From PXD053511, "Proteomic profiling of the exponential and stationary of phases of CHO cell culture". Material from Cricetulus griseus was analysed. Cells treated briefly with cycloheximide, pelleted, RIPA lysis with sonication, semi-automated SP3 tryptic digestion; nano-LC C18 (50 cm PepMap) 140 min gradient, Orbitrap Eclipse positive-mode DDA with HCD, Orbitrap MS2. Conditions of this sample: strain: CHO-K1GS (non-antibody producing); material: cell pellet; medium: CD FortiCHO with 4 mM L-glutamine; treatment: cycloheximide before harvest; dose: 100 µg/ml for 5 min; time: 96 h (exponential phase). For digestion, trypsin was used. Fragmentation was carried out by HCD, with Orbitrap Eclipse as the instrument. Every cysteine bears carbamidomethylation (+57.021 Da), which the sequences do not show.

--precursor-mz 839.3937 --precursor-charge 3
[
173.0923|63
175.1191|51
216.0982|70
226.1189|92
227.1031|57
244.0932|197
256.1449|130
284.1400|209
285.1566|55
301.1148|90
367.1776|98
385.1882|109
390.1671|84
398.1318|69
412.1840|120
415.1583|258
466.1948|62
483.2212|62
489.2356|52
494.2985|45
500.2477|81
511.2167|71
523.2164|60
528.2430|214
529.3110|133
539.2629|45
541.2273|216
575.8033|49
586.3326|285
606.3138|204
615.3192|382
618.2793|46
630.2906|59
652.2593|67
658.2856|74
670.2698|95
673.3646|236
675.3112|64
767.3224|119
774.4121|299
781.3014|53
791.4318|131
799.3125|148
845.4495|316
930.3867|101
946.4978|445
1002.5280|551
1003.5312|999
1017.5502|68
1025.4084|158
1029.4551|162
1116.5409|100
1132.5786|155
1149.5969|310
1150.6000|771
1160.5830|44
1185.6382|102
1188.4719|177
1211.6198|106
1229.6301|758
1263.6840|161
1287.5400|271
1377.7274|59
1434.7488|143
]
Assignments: 1229.6301 -> y12; 946.4978 -> y10; 615.3192 -> y12++; 845.4495 -> y9; 774.4121 -> y8; 586.3326 -> y6; 1287.5400 -> b11; 673.3646 -> y7; 541.2273 -> b5; 284.1400 -> PW internal; 606.3138 -> y12-H2O++; 1188.4719 -> b10; 1025.4084 -> b9; 1132.5786 -> y11; 799.3125 -> b7; 529.3110 -> y5; 256.1449 -> PW-CO internal; 412.1840 -> EPQG internal; 385.1882 -> PWT internal; 1211.6198 -> y12-H2O; 367.1776 -> PWT-H2O internal; 670.2698 -> b6; 226.1189 -> PQ internal; 390.1671 -> PEY internal; 652.2593 -> b6-H2O; 173.0923 -> TA internal; 466.1948 -> b4-H2O; 523.2164 -> b5-H2O; 227.1031 -> EP internal; 285.1566 -> y6-NH3++; 781.3014 -> b7-H2O; 489.2356 -> PEYV internal; 175.1191 -> y1
Possible peptides: {"EEPQGEEPEYVPWTATSGPSGIR": "firm, 99%"}
Modifications: none
Molecular formula: C110H162N28O40
Calculated mass: 2515.1503 Da
Intensity explained: 52%
Bonds covered: 14 of 22
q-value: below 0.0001
Measured neutral mass: 2515.159 Da
Apparently also in the isolation window: NEGNIFPNPEATFVK (2+), giving 244.0932 -> b2; 301.1148 -> b3; 415.1583 -> b4; 494.2985 -> y4; 528.2430 -> b5; 675.3112 -> b6; 791.4318 -> y7; 1002.5280 -> y9; 1149.5969 -> y10